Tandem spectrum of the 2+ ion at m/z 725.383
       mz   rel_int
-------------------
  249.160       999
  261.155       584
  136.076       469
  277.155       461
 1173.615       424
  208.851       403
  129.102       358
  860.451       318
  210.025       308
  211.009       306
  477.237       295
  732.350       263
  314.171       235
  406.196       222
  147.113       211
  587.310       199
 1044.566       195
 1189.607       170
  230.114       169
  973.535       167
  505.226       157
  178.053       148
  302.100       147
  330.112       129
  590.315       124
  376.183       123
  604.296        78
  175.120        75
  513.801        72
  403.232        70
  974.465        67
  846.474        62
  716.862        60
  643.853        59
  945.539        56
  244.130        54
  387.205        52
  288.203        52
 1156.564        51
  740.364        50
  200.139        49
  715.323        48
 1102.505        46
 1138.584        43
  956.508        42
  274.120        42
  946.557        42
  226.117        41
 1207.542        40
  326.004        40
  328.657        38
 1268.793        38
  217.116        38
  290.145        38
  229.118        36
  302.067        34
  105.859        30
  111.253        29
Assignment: YIEALKQVEDNK
P(correct): 0.99
Mods: none
Monoisotopic mass: 1448.7511 Da
Share of listed intensity explained: 71%
Cleavages seen: 11 of 11
Source protein: Large ribosomal subunit protein uL1 (rplA, A0A3S6QSG1)
Protein positions: 8-19
Protein's organism: Liquorilactobacillus hordei
Observed mass: 1448.751 Da
Explained peaks: 147.11 is y1; 261.16 is y2; 376.18 is y3; 505.23 is y4; 604.30 is y5; 732.35 is y6; 860.45 is y7; 973.54 is y8; 1044.57 is y9; 1173.62 is y10; 587.31 is y10^2; 643.85 is y11^2; 277.16 is b2; 406.20 is b3; 477.24 is b4; 590.32 is b5; 846.47 is b7; 945.54 is b8; 1189.61 is b10; 129.10 is y1-18; 244.13 is y2-17; 715.32 is y6-17; 956.51 is y8-17; 249.16 is a2; 716.86 is p-17^2; 229.12 is int VE; 314.17 is int IEA; 136.08 is Y immonium

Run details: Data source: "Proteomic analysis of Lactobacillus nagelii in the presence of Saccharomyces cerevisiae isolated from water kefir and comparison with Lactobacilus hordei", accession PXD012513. Conditions of this sample: organism: Liquorilactobacillus hordei; strain: TMW 1.1822; material: whole culture cells; treatment: none (single culture); time: 10 hour; medium: water kefir medium. Digest: trypsin. Run on Q Exactive HF, fragmented with HCD.